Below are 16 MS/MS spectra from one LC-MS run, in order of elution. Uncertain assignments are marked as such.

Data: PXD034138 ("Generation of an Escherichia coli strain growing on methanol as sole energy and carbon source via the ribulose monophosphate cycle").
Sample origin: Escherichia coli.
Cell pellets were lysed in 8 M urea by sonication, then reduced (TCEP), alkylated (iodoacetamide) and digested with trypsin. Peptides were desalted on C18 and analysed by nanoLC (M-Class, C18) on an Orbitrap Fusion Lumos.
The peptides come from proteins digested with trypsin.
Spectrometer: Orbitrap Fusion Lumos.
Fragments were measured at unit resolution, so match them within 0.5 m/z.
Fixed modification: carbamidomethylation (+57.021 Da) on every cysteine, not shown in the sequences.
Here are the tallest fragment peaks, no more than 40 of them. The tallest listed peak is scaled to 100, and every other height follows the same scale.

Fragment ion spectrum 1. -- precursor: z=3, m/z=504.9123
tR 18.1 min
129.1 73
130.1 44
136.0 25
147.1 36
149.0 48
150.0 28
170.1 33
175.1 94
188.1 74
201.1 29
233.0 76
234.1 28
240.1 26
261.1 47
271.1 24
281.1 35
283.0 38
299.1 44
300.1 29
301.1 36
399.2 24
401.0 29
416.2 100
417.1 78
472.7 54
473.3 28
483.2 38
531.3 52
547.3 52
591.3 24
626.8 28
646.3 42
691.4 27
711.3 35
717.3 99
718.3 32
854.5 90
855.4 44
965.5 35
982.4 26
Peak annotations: y(1) = 175.1, a(2) = 233.0, y(6)+++ = 240.1, b(2) = 261.1, y(3) = 416.2, y(4) = 531.3, y(10)++ = 591.3, y(11)++ = 626.8, y(5) = 646.3, y(12)++ = 691.4, y(6) = 717.3, y(6) M+1 = 718.3, y(7) = 854.5, y(7) M+1 = 855.4, b(9) or y(8) = 982.4
Top hit: MEAAQQHADDKIR (very strong)

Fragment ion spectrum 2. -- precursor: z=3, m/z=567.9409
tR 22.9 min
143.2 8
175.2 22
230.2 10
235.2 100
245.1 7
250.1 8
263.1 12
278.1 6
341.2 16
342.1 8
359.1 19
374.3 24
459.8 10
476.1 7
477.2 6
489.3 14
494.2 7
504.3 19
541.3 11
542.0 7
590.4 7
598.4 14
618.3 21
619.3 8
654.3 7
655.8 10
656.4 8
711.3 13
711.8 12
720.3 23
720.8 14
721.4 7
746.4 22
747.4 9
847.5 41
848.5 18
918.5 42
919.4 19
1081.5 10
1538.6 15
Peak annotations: y(1) = 175.2, a(2) = 235.2, b(2) = 263.1, y(3) = 374.3, y(8)++ = 459.8, y(4) = 489.3, y(9)++ = 541.3, y(10)++ or b(10)-H2O++ = 598.4, y(5) = 618.3, y(5) M+1 = 619.3, y(11)++ or b(11)-H2O++ = 655.8, y(12)-H2O++ = 711.3, y(12)++ = 720.3, y(6) = 746.4, y(6) M+1 = 747.4, y(7) = 847.5, y(7) M+1 = 848.5, y(8) = 918.5, y(8) M+1 = 919.4, y(9) = 1081.5, y(13) = 1538.6
Top hit: YVEDNYATKEDAKR (very strong)

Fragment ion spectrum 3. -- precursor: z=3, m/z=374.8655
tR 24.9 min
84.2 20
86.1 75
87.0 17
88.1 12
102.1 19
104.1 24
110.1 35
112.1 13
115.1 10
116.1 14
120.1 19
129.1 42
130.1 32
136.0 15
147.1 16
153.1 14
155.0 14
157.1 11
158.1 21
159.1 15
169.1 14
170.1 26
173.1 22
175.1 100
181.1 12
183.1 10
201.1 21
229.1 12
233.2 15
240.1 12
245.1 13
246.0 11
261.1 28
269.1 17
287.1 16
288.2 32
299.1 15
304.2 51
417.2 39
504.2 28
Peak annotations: L/I immonium = 86.1, a(1) = 120.1, y(1)-H2O = 157.1, y(1)-NH3 = 158.1, y(1) = 175.1, b(5)-H2O++ = 288.2, y(2) = 304.2, y(3) = 417.2
Top hit: M[Oxidation]TKSELIER (strong)

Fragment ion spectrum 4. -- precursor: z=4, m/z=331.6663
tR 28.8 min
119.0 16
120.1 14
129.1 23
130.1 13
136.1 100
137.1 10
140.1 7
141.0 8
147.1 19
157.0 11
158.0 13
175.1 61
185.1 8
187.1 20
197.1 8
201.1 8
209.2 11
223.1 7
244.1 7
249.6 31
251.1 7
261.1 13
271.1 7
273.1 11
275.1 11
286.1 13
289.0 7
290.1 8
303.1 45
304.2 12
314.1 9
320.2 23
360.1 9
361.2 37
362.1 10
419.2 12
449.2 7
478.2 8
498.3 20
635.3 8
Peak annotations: Y immonium = 136.1, y(1)-H2O = 157.0, y(1)-NH3 = 158.0, y(1) = 175.1, y(4)++ = 249.6, y(2)-NH3 = 273.1, y(2) = 290.1, b(2)-NH3 = 303.1, b(2) = 320.2, y(3) = 361.2, y(3) M+1 = 362.1, y(4) = 498.3
Top hit: YRYETLHADR (very strong)

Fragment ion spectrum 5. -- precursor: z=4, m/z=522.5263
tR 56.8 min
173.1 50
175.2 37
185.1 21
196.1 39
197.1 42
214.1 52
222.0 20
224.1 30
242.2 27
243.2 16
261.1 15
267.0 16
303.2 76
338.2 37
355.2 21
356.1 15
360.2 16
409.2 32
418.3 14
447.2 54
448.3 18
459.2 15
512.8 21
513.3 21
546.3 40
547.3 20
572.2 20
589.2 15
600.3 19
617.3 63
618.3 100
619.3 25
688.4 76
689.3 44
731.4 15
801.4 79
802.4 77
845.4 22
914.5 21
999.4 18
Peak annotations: b(2) = 173.1, y(1) = 175.2, y(2) = 303.2, y(3) = 418.3, y(4)-H2O = 513.3, y(5)-H2O = 600.3, y(5) = 618.3, y(5) M+1 = 619.3, y(6) = 731.4, y(7) = 845.4
Top hit: TAADSGRLPTGSGANISIDKR (strong)

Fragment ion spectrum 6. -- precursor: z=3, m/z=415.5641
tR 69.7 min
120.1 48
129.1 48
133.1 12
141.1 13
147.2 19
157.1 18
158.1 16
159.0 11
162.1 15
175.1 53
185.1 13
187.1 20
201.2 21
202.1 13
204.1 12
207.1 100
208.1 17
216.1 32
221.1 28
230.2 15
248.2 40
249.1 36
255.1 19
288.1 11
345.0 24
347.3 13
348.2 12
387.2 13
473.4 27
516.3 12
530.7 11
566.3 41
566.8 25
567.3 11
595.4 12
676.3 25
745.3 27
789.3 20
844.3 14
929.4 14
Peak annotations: a(2) or y(1)-H2O = 157.1, y(1) = 175.1, b(2) = 185.1, y(2) = 288.1, y(3) = 387.2, y(7)++ = 473.4, y(4) = 516.3, y(8)++ = 530.7, y(9)++ = 566.3, y(5) = 676.3, y(6) = 789.3
Top hit: IADRLCEVIR (very strong)

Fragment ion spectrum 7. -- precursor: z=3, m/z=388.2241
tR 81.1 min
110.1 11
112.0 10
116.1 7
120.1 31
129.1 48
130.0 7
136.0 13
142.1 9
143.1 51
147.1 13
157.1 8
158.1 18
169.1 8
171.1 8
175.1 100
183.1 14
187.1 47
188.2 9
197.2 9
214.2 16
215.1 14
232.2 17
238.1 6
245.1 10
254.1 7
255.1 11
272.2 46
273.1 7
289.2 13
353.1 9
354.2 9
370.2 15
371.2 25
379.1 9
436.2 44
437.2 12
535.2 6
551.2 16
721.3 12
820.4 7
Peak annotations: Y immonium = 136.0, y(1)-H2O = 157.1, y(1)-NH3 = 158.1, y(1) = 175.1, y(2)-H2O = 214.2, y(2) = 232.2, b(3)-H2O or b(6)++ = 353.1, b(3) = 371.2, y(6) = 721.3
Top hit: KELAYVINGR (very strong)

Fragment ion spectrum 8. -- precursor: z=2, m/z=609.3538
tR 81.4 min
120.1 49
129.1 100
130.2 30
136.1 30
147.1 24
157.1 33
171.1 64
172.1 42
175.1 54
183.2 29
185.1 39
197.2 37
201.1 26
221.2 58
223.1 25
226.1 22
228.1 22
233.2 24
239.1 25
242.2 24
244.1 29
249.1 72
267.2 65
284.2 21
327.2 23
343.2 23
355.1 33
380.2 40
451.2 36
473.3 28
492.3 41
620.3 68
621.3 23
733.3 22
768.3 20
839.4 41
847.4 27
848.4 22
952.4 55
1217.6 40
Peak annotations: F immonium = 120.1, y(1)-H2O = 129.1, y(1) = 147.1, b(2) = 171.1, b(3) = 242.2, a(4) or y(3)-NH3 = 343.2, y(4) = 473.3, y(5) = 620.3, y(5) M+1 = 621.3, y(6) = 733.3, y(7) = 847.4
Top hit: LGAENIFLGRK (very strong)

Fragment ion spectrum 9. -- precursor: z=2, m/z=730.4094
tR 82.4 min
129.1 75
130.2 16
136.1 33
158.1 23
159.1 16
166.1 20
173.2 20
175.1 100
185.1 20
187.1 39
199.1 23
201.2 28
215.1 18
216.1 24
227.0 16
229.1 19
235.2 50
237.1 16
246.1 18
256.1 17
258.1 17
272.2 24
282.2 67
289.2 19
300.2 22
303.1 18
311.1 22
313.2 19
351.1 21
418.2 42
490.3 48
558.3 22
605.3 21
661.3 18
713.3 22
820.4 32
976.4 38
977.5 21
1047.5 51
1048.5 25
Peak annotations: y(1)-NH3 = 158.1, y(1) = 175.1, b(2) = 187.1, a(3) or y(2)-H2O = 272.2, b(3)-H2O = 282.2, b(3) = 300.2, y(4) = 490.3, y(5) = 605.3, y(7) = 820.4, y(9) = 976.4, y(9) M+1 = 977.5, y(10) = 1047.5, y(10) M+1 = 1048.5
Top hit: VSLIAGVSKDVTDR (very strong)

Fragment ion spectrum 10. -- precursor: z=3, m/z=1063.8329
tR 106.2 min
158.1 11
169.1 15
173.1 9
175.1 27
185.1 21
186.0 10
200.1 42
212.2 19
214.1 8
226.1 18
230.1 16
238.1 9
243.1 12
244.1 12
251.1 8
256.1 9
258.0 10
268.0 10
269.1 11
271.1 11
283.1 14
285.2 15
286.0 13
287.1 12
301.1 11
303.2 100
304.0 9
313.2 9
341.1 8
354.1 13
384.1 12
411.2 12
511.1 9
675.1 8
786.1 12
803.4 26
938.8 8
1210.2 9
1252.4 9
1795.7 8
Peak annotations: y(1)-NH3 = 158.1, y(1) = 175.1, b(3) = 200.1, a(4) = 243.1, b(4) = 271.1, y(2)-H2O = 285.2, y(2) = 303.2, b(5)-H2O = 354.1, y(7) = 803.4, y(17)++ = 938.8, y(22)++ = 1210.2
Top hit: AAGATTANITQAIEQMRGGESVNDQGAEDQR (strong)

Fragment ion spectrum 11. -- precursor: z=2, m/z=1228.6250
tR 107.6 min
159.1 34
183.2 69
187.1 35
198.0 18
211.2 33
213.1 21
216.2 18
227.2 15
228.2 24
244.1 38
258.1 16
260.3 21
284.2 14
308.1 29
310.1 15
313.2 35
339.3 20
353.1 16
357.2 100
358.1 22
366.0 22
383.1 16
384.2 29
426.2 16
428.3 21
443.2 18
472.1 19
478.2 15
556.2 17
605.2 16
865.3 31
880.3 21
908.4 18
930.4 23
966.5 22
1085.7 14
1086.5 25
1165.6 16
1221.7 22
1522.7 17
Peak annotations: a(2) = 159.1, b(2) = 187.1, a(3) = 216.2, b(3) = 244.1, y(2) = 260.3, y(3)-H2O = 339.3, y(3) = 357.2, y(3) M+1 = 358.1, b(5)-H2O = 384.2, y(4) = 472.1, b(18)++ = 865.3, y(12) = 1221.7
Top hit: SVGASLSGYIAQTHGDQGLAADPIK (strong)

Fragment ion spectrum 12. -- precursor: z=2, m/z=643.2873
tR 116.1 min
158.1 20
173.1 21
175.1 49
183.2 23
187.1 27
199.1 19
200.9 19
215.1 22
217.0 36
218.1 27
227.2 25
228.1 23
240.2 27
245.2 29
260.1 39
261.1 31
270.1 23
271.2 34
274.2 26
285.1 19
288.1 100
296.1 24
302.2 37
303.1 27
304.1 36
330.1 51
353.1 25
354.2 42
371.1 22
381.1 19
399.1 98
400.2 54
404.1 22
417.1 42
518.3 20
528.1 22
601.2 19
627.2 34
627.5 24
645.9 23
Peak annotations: a(2) = 260.1, b(2)-H2O = 270.1, y(2)-H2O = 285.1, b(2) = 288.1, y(3) = 404.1, y(4) = 518.3
Top hit: TWYMSVNTHF (strong)

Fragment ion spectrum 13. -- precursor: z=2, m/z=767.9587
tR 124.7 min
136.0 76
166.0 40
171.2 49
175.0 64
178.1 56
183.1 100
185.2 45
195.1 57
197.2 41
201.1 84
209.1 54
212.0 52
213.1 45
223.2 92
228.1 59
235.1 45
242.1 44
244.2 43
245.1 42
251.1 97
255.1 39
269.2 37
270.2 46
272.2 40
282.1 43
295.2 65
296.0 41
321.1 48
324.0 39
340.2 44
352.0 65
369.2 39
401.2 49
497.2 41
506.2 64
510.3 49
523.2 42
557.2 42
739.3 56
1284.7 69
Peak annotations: Y immonium = 136.0, y(1) = 175.0, a(2) = 223.2, b(2) = 251.1, y(11) = 1284.7
Top hit: HLPLPTYLVVQVR (weak)

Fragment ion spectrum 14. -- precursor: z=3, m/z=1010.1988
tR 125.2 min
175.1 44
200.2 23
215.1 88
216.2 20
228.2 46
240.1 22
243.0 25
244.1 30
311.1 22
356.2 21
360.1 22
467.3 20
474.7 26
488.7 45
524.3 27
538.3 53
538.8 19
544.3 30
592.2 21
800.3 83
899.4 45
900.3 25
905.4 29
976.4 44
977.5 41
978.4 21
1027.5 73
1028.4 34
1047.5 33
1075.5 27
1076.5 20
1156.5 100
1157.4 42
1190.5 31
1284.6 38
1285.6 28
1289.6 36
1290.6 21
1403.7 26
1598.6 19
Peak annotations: y(1) = 175.1, a(2) = 215.1, b(2) = 243.0, y(3) = 360.1, b(8)++ = 474.7, a(5) = 538.3, y(5) = 544.3, y(7) = 800.3, y(8) = 899.4, y(8) M+1 = 900.3, y(9) = 1027.5, y(9) M+1 = 1028.4, y(10) = 1156.5, y(10) M+1 = 1157.4, a(12) = 1190.5, y(11) = 1284.6, y(11) M+1 = 1285.6, y(14) = 1598.6
Top hit: ELPPEERPAAGAVINEAKEQVQQALNAR (strong)

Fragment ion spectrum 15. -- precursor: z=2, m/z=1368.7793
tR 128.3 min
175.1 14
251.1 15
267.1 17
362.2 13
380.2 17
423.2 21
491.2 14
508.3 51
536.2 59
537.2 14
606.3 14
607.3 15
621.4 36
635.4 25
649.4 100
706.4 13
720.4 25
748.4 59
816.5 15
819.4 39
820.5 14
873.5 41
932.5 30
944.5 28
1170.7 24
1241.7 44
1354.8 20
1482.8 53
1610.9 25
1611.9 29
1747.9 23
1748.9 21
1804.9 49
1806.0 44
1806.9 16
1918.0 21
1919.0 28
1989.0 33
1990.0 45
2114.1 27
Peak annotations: y(1) = 175.1, a(5) = 508.3, b(5) = 536.2, b(5) M+1 = 537.2, y(6) = 606.3, y(13)++ = 621.4, b(6) = 649.4, a(7) = 720.4, b(7) = 748.4, y(8) = 816.5, b(8) = 819.4, b(8) M+1 = 820.5, y(9) = 873.5, b(9) = 932.5, y(10) = 944.5, y(12) = 1170.7, y(13) = 1241.7, y(14) = 1354.8, y(15) = 1482.8, y(16) = 1610.9, y(16) M+1 = 1611.9, y(17) = 1747.9, y(17) M+1 = 1748.9, y(18) = 1804.9, y(18) M+1 = 1806.0, y(19) = 1918.0, y(19) M+1 = 1919.0, y(20) = 1989.0, b(21)-NH3 = 2114.1
Top hit: LGVEHLVALGHQQIALLAGPLSSVSAR (very strong)

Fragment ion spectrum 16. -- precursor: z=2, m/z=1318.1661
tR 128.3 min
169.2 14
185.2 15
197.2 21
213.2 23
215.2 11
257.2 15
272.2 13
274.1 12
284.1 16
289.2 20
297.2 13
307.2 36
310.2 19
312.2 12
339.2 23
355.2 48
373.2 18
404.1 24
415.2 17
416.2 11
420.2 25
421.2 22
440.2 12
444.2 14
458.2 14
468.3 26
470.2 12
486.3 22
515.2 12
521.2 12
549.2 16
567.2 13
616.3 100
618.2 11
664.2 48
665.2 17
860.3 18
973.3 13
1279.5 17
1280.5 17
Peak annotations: b(3) = 272.2, y(2)-H2O = 289.2, y(2) = 307.2, b(4)-H2O = 355.2, b(4) = 373.2, y(3) = 420.2, a(5) = 458.2, b(5)-H2O = 468.3, b(5) = 486.3, b(6)-H2O = 567.2, y(5) = 616.3, y(11) = 1279.5, y(11) M+1 = 1280.5
Top hit: AAETLVQQGFVVLPYCGADPVLCK (strong)